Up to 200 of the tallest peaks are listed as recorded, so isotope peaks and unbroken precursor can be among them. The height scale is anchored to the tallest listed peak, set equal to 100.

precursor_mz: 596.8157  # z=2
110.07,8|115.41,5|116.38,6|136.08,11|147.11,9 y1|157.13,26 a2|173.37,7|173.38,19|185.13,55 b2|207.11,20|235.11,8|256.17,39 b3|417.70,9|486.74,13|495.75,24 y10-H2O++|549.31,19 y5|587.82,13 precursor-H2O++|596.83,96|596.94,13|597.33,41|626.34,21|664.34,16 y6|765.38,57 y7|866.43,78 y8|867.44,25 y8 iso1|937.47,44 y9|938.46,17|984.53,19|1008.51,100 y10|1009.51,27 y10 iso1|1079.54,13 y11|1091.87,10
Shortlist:
  LAAATTN[Deamidated]SAMIK - 98%
Calculated monoisotopic mass: 1191.6169 Da
Precursor mass error: -0.1 ppm
Matched intensity: 63%
Bonds covered: 8 of 11
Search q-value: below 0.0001
Precursor neutral mass: 1191.617 Da
Residues the ladder does not order: S8-I11

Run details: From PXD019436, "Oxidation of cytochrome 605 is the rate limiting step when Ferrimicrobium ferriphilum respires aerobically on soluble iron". The origin of the sample is Ferrimicrobium acidiphilum DSM 19497. The sample: strain: DSM 19497; material: cells. Proteolysis was carried out with trypsin. Fragmentation by HCD; spectra measured on Orbitrap Fusion.